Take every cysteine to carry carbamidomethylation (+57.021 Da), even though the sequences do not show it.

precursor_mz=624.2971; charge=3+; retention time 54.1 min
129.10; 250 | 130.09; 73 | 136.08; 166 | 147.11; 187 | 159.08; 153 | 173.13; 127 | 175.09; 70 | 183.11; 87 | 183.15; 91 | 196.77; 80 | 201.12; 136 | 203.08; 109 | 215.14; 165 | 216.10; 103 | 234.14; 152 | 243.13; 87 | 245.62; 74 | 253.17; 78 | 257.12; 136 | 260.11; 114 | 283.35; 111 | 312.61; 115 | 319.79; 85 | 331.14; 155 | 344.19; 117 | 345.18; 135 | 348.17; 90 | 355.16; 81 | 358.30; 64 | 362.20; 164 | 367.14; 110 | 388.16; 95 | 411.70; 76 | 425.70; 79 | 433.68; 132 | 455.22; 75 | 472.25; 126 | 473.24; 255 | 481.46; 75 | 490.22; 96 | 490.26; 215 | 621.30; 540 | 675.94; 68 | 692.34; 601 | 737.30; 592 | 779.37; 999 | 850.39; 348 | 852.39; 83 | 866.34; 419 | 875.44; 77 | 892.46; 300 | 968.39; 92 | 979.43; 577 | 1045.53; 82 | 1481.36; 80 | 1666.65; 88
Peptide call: LPCHGGDLELSAMQQSK
ID confidence: secure, 99%
Error: -1.0 ppm | Matched intensity: 77% | Backbone bonds with an ion: 10 of 16 | Residues the ladder does not order: L1-D7
Marked peaks: 147.11 is y1, 234.14 is y2, 362.20 is y3, 490.26 is y4, 621.30 is y5, 692.34 is y6, 779.37 is y7, 892.46 is y8, 737.30 is b7, 850.39 is b8, 425.70 is b8++, 979.43 is b9, 490.22 is b9++, 129.10 is y1-H2O, 130.09 is y1-NH3, 344.19 is y3-H2O, 345.18 is y3-NH3, 472.25 is y4-H2O, 473.24 is y4-NH3, 183.15 is a2, 159.08 is SA internal, 173.13 is LS-CO internal, 175.09 is AM-CO internal, 183.11 is LS-H2O internal, 201.12 is LS internal, 203.08 is AM internal, 215.14 is LE-CO internal, 216.10 is QS internal, 243.13 is LE internal, 257.12 is QQ internal, 260.11 is MQ internal, 331.14 is AMQ internal, 367.14 is HGGD internal, 388.16 is MQQ internal

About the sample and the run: Species: Dicentrarchus labrax. Experimental condition: material: liver; time: 85 days of feeding. Digestion of the proteins employed trypsin. The peptides were measured on Q Exactive.